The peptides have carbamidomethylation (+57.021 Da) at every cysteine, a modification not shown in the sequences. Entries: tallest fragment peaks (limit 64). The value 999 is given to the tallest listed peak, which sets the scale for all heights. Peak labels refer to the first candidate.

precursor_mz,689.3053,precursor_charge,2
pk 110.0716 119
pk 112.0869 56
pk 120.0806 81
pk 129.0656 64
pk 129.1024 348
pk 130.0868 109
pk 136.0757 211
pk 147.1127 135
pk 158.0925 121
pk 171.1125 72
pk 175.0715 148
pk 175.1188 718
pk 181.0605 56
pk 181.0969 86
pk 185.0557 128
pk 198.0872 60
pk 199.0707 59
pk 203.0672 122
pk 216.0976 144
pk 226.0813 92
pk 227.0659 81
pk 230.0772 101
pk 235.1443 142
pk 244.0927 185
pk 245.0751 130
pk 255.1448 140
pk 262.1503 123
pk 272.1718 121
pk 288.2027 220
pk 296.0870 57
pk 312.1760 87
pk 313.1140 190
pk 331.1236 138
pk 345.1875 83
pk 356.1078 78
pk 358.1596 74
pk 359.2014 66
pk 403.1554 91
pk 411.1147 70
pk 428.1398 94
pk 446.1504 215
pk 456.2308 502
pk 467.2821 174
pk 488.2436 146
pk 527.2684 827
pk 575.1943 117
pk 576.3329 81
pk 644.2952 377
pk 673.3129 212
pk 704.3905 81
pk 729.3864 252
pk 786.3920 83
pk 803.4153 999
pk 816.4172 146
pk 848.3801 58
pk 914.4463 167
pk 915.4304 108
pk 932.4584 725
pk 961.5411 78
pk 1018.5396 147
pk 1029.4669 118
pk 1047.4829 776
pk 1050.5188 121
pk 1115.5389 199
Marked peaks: immonium H 110.0716, immonium R-NH3 112.0869, int(AG) 129.0656, immonium Y 136.0757, y1-NH3 158.0925, a2 175.0715, y1 175.1188, b2-H2O 185.0557, int(SQ-H2O) 198.0872, b2 203.0672, int(SQ) 216.0976, int(DE-H2O) 227.0659, int(QD) 244.0927, int(DE) 245.0751, y2 312.1760, b3-H2O 313.1140, b3 331.1236, int(DEI) 358.1596, b4-H2O 428.1398, b4 446.1504, y4 456.2308, y5 527.2684, b5 575.1943, y7-NH3 786.3920, y7 803.4153, y8-H2O 914.4463, y8-NH3 915.4304, y8 932.4584, y9-H2O 1029.4669, y9 1047.4829
Proposed peptides:
* DSQDEIYAGSHR [0.99]
Modifications: none | Elemental formula: C56H84N18O23 | Precursor error: +0.3 ppm | Intensity explained: 63% | Bonds covered: 8 of 11 | Protein match: Golgi resident protein GCP60 (411299, A0A7M7R911) | Protein positions: 416-427 | Taxon: Apis mellifera | Residues whose order the peaks leave open: D1-S2, I6-Y7, G9-S10

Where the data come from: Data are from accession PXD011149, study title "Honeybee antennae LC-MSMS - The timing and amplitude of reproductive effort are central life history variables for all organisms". The sample derives from Apis mellifera. Proteolysis: trypsin. Measured on Q Exactive.